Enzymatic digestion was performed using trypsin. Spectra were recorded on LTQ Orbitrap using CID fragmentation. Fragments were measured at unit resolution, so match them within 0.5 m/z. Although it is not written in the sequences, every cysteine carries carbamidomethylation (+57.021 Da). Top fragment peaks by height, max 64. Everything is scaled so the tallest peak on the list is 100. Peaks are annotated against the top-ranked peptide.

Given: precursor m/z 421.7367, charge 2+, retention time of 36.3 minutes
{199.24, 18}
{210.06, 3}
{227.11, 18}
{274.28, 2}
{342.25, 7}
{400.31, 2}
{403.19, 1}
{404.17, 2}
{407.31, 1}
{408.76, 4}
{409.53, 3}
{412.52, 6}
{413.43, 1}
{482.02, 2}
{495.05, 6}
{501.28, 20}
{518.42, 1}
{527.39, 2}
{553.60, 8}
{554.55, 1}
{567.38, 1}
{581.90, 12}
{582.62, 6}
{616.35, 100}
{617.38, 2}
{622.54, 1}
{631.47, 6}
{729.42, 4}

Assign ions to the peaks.
501.28 = y4; 616.35 = y5 +D; 729.42 = y6 +L; 227.11 = b2 +LL; 342.25 = b3 +D; 567.38 = b5 +PQ; 199.24 = a2; 617.38 = y5 iso1

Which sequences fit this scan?
LLDPQEK
Chance of being right: 99%

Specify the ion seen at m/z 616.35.
The annotation at m/z 616.35 is y5, which stands for the last 5 residues (DPQEK), charge 1+.